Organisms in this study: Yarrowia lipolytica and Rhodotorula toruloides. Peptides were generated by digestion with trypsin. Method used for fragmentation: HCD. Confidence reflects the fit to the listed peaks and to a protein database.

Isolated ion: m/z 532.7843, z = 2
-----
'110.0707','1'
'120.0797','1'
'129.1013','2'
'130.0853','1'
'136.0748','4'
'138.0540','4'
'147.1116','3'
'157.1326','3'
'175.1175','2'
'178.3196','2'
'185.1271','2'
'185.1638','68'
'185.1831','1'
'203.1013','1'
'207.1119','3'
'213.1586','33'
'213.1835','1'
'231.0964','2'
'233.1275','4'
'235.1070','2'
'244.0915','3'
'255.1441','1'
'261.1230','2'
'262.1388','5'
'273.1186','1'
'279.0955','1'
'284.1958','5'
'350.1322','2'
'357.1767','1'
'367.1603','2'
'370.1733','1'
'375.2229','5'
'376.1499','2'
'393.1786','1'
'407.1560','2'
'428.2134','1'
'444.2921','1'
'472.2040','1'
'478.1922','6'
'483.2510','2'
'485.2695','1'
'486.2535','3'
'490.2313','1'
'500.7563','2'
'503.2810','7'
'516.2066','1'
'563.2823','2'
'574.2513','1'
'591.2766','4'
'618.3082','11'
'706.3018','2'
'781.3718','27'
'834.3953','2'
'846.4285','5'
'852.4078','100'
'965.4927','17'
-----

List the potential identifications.
VLAYDQIDK - firm, 99%

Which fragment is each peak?
147.1116 (y1); 262.1388 (y2); 375.2229 (y3); 503.2810 (y4); 618.3082 (y5); 781.3718 (y6); 852.4078 (y7); 965.4927 (y8); 483.2510 (y8++); 213.1586 (b2); 284.1958 (b3); 129.1013 (y1-H2O); 130.0853 (y1-NH3); 485.2695 (y4-H2O); 486.2535 (y4-NH3); 834.3953 (y7-H2O); 185.1638 (a2); 157.1326 (internal LA-CO); 185.1271 (internal LA); 207.1119 (internal AY-CO); 235.1070 (internal AY); 244.0915 (internal DQ); 279.0955 (internal YD); 350.1322 (internal AYD); 357.1767 (internal DQI); 407.1560 (internal YDQ); 472.2040 (internal DQID); 478.1922 (internal AYDQ); 136.0748 (imm(Y))

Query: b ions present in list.
b2 and b3.

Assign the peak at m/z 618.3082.
Ion: y5. m/z: 618.3082. Corresponds to the last 5 residues (DQIDK), charge 1+.

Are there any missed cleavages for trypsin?
Missed sites: 0.